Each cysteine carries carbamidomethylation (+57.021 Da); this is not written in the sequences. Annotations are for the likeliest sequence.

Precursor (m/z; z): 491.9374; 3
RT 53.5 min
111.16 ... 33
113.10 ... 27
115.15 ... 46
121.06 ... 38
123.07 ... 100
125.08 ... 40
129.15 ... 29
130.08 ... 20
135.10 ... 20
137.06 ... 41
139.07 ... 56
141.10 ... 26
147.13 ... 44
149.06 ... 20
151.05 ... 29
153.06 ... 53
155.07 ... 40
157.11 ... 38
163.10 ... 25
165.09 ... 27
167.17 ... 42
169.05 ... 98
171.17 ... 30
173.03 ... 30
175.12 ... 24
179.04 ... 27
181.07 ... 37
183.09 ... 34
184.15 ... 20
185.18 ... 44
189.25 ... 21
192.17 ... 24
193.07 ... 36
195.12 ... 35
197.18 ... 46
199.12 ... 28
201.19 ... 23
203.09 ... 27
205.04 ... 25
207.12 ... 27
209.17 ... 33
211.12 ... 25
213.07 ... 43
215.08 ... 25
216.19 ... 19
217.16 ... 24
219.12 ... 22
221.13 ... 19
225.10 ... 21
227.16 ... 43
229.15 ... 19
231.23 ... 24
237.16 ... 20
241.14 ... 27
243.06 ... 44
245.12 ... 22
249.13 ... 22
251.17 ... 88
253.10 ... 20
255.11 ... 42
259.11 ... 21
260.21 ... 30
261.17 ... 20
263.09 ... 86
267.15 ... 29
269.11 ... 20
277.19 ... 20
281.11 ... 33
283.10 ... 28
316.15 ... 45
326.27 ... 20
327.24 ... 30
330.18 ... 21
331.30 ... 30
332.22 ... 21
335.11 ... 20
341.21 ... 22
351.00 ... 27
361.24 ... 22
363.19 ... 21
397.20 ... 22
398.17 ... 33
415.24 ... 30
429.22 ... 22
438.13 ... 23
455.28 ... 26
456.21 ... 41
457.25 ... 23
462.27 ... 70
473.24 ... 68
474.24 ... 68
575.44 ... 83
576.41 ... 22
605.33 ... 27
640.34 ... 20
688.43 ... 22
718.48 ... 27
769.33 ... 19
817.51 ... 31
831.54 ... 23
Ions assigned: 147.13 y1; 260.21 y2; 331.30 y3; 462.27 y4; 575.44 y5; 688.43 y6; 817.51 y7; 243.06 b3; 415.24 b5; 225.10 b3-18; 397.20 b5-18; 215.08 a3; 129.15 b2 or y1-18; 576.41 y5 iso1
Sequence: AGNTALEEIIMAIK
Confidence in the match: 99%
Mods: none
Formula: C64H112N16O21S
Calculated monoisotopic mass: 1472.7909 Da
Error: -0.3 ppm
Cleavages seen: 9 of 13
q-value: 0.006
Observed mass: 1472.790 Da
Order not shown by the fragments: A1-N3, T4-A5, L6-E7

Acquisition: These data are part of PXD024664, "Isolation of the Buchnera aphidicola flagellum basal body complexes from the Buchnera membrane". The sample comes from Buchnera aphidicola str. APS (Acyrthosiphon pisum). Recorded for this sample: strain: APS (symbiont of Acyrthosiphon pisum); material: Buchnera cells isolated from pea aphids; host: Acyrthosiphon pisum line LSR1, 4th instar. Digestion was done with trypsin. MS used: Orbitrap Fusion. Fragment tolerance: 0.5 m/z.